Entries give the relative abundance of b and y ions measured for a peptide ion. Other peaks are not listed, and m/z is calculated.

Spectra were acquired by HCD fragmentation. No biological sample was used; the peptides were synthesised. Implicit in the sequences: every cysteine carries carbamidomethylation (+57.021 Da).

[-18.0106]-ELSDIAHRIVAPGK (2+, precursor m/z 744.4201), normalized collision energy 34
1. 147.113 : 140 y1
2. 204.134 : 230 y2
3. 225.123 : 40 b2
4. 301.187 : 1000 y3
5. 312.155 : 20 b3
6. 372.224 : 290 y4
7. 427.182 : 170 b4
8. 439.272 : 40 y8 2+
9. 452.735 : 210 b8 2+
10. 471.293 : 30 y5
11. 474.791 : 50 y9 2+
12. 509.277 : 150 b9 2+
13. 531.333 : 110 y10 2+
14. 540.266 : 50 b5
15. 558.812 : 110 b10 2+
16. 584.377 : 20 y6
17. 588.846 : 10 y11 2+
18. 594.330 : 110 b11 2+
19. 611.304 : 10 b6
20. 632.362 : 20 y12 2+
21. 642.857 : 10 b12 2+
22. 671.367 : 30 b13 2+
23. 740.478 : 80 y7
24. 748.362 : 30 b7
25. 877.537 : 140 y8
26. 904.464 : 90 b8
27. 948.574 : 170 y9
28. 1017.548 : 60 b9
29. 1061.658 : 20 y10
30. 1116.616 : 200 b10
31. 1187.653 : 410 b11
32. 1341.727 : 30 b13

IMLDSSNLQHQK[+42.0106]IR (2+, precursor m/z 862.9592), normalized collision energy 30
1. 175.119 : 280 y1
2. 245.132 : 700 b2
3. 288.203 : 190 y2
4. 358.216 : 80 b3
5. 458.309 : 330 y3
6. 473.243 : 90 b4
7. 482.788 : 20 y7 2+
8. 539.809 : 90 y8 2+
9. 560.275 : 50 b5
10. 583.325 : 160 y9 2+
11. 586.367 : 550 y4
12. 626.841 : 690 y10 2+
13. 684.355 : 430 y11 2+
14. 723.426 : 870 y5
15. 740.897 : 1000 y12 2+
16. 761.350 : 110 b7
17. 806.417 : 620 y13 2+
18. 851.485 : 700 y6
19. 874.434 : 140 b8
20. 964.569 : 320 y7
21. 1002.492 : 20 b9
22. 1078.612 : 380 y8
23. 1139.551 : 110 b10
24. 1165.644 : 330 y9
25. 1252.676 : 400 y10
26. 1267.610 : 90 b11
27. 1367.703 : 510 y11
28. 1437.715 : 70 b12
29. 1480.787 : 360 y12
30. 1550.800 : 80 b13

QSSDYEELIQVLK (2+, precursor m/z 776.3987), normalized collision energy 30
1. 147.113 : 330 y1
2. 216.098 : 410 b2
3. 260.197 : 500 y2
4. 359.265 : 370 y3
5. 487.324 : 480 y4
6. 600.408 : 340 y5
7. 710.263 : 80 b6
8. 712.369 : 110 y12 2+
9. 713.492 : 350 y6
10. 842.535 : 810 y7
11. 971.577 : 1000 y8
12. 1134.641 : 580 y9
13. 1249.667 : 180 y10
14. 1336.699 : 340 y11
15. 1423.731 : 200 y12

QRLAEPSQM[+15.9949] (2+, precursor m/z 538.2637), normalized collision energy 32
1. 166.053 : 520 y1
2. 285.167 : 60 b2
3. 294.112 : 110 y2
4. 299.669 : 10 b5 2+
5. 348.195 : 30 b6 2+
6. 381.144 : 70 y3
7. 391.711 : 20 b7 2+
8. 398.251 : 20 b3
9. 469.288 : 170 b4
10. 478.197 : 330 y4
11. 598.331 : 1000 b5
12. 695.383 : 70 b6
13. 782.416 : 280 b7
14. 910.474 : 360 b8

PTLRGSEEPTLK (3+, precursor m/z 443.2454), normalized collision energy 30
1. 147.113 : 230 y1
2. 199.108 : 80 b2
3. 229.652 : 20 y4 2+
4. 260.197 : 110 y2
5. 312.192 : 10 b3
6. 361.245 : 20 y3
7. 371.198 : 40 b7 2+
8. 435.719 : 180 b8 2+
9. 458.297 : 160 y4
10. 484.246 : 130 b9 2+
11. 508.772 : 20 y9 2+
12. 534.770 : 50 b10 2+
13. 565.314 : 280 y10 2+
14. 587.340 : 20 y5
15. 612.346 : 20 b6
16. 615.838 : 1000 y11 2+
17. 741.389 : 60 b7
18. 860.436 : 20 y8
19. 870.432 : 240 b8
20. 1068.532 : 50 b10

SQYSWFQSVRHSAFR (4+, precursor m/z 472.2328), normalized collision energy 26
1. 175.119 : 60 y1
2. 216.098 : 460 b2
3. 322.187 : 20 y2
4. 363.197 : 30 y9 3+
5. 379.161 : 40 b3
6. 393.224 : 30 y3
7. 412.220 : 70 y10 3+
8. 436.746 : 70 y7 2+
9. 474.246 : 190 y11 3+
10. 480.257 : 750 y4
11. 503.257 : 180 y12 3+
12. 544.291 : 830 y9 2+
13. 557.611 : 350 y13 3+
14. 600.297 : 60 y14 3+
15. 617.315 : 40 y5
16. 617.826 : 1000 y10 2+
17. 710.865 : 730 y11 2+
18. 754.381 : 550 y12 2+
19. 773.417 : 30 y6
20. 799.341 : 10 b6

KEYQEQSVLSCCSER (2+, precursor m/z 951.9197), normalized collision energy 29
1. 175.119 : 230 y1
2. 258.145 : 130 b2
3. 304.162 : 50 y2
4. 391.194 : 90 y3
5. 421.208 : 160 b3
6. 549.267 : 60 b4
7. 551.224 : 100 y4
8. 678.309 : 170 b5
9. 711.255 : 270 y5
10. 798.287 : 900 y6
11. 806.368 : 170 b6
12. 823.351 : 70 y13 2+
13. 887.872 : 50 y14 2+
14. 893.400 : 160 b7
15. 911.371 : 1000 y7
16. 992.468 : 250 b8
17. 1010.439 : 410 y8
18. 1097.471 : 920 y9
19. 1105.552 : 190 b9
20. 1192.584 : 60 b10
21. 1225.530 : 730 y10
22. 1354.573 : 600 y11
23. 1482.631 : 420 y12
24. 1645.694 : 440 y13
25. 1728.720 : 80 b14
26. 1774.737 : 140 y14

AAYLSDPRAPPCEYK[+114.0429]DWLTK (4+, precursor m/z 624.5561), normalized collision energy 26
1. 143.081 : 150 b2
2. 147.113 : 90 y1
3. 248.160 : 70 y2
4. 306.145 : 180 b3
5. 361.245 : 30 y3
6. 419.229 : 40 b4
7. 452.748 : 30 y6 2+
8. 506.261 : 20 b5
9. 534.280 : 200 y7 2+
10. 547.324 : 60 y4
11. 593.294 : 40 y13 3+
12. 598.801 : 30 y8 2+
13. 621.288 : 50 b6
14. 625.645 : 1000 y14 3+
15. 662.351 : 70 y5
16. 692.998 : 160 y16 3+
17. 730.693 : 200 y17 3+
18. 775.869 : 30 y11 2+
19. 785.048 : 280 y18 3+
20. 904.489 : 80 y6
21. 937.965 : 360 y14 2+
22. 995.478 : 20 y15 2+
23. 1038.994 : 200 y16 2+
24. 1067.552 : 60 y7
25. 1095.536 : 40 y17 2+
26. 1196.595 : 30 y8

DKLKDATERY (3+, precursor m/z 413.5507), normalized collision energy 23
1. 244.129 : 111 b2
2. 284.640 : 111 y4 2+
3. 300.671 : 444 b5 2+
4. 336.190 : 333 b6 2+
5. 338.182 : 111 y2
6. 357.213 : 222 b3
7. 441.719 : 444 y7 2+
8. 467.225 : 667 y3
9. 485.308 : 222 b4
10. 498.261 : 1000 y8 2+
11. 568.273 : 889 y4
12. 639.310 : 444 y5
13. 754.337 : 444 y6